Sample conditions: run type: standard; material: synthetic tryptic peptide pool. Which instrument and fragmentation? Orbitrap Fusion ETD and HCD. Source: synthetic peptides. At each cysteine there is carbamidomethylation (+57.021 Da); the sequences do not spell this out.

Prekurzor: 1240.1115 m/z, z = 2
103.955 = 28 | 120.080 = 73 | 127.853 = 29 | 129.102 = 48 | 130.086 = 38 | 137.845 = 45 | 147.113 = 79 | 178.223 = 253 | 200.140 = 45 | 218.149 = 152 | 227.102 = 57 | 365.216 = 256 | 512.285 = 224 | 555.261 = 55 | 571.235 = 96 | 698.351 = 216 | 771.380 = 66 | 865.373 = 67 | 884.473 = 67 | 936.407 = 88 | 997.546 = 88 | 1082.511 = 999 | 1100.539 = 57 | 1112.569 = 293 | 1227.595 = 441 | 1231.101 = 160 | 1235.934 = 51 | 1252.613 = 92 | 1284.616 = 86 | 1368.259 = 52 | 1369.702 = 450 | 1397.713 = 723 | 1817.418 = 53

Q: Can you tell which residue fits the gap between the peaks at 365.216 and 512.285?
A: Observed difference: 147.069. Matching residue: phenylalanine (F). Residue mass: 147.068.

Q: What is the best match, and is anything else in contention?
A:
- VAERWELLDDGIPGTEGEFFAK	high

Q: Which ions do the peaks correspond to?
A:
147.113  y1 +K
218.149  y2 +A
365.216  y3 +F
512.285  y4 +F
698.351  y6 +GE
1082.511  y10
1252.613  y12 +GI
771.380  b6
884.473  b7 +L
997.546  b8 +L
1112.569  b9 +D
1227.595  b10 +D
1284.616  b11 +G
1397.713  b12 +I
129.102  y1-H2O
130.086  y1-NH3
200.140  y2-H2O
1369.702  a12
1231.101  prec-H2O²⁺
571.235  internal PGTEGE
120.080  immonium F

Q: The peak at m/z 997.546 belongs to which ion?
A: Ion: b8. m/z: 997.546. Corresponds to the first 8 residues (VAERWELL), charge 1+.

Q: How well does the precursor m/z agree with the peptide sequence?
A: The calculated m/z comes out at 1240.1106, for an error of +0.7 ppm.

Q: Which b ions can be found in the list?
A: b6, b7, b8, b9, b10, b11 and b12.

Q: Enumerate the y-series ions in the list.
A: y1, y2, y3, y4, y6, y10 and y12.